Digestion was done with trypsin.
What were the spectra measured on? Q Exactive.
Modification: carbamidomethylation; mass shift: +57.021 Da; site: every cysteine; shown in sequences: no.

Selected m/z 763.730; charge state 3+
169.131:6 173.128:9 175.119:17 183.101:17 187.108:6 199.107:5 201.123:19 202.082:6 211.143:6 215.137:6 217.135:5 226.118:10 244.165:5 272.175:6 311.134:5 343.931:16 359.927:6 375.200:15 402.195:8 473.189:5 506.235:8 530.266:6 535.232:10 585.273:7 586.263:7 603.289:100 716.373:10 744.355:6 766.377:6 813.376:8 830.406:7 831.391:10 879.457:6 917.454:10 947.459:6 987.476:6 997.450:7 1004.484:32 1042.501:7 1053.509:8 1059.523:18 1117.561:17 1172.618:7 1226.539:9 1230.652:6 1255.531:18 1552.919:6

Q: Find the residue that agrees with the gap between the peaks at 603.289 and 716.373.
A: Difference 113.084, in line with leucine or isoleucine (L/I) (residue mass 113.084).

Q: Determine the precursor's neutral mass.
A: 2288.168 Da, found by subtracting 1.00728 from the m/z and multiplying the difference by 3.

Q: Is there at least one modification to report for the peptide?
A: No, none.

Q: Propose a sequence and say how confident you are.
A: LSNSSSSVSPLILSSNLPMNNK (near certain)

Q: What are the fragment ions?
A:
* 173.128 = a(2)
* 187.108 = int SV
* 201.123 = b(2)
* 202.082 = int SN
* 211.143 = int PL
* 375.200 = y(3)
* 402.195 = b(4)
* 506.235 = y(4)
* 586.263 = y(5)-NH3
* 603.289 = y(5)
* 716.373 = y(6)
* 744.355 = b(8)-H2O
* 813.376 = y(7)-NH3
* 830.406 = y(7)
* 831.391 = b(9)-H2O
* 917.454 = y(8)
* 987.476 = y(9)-NH3
* 1004.484 = y(9)
* 1042.501 = b(11)-NH3
* 1059.523 = b(11)
* 1117.561 = y(10)
* 1172.618 = b(12)
* 1230.652 = y(11)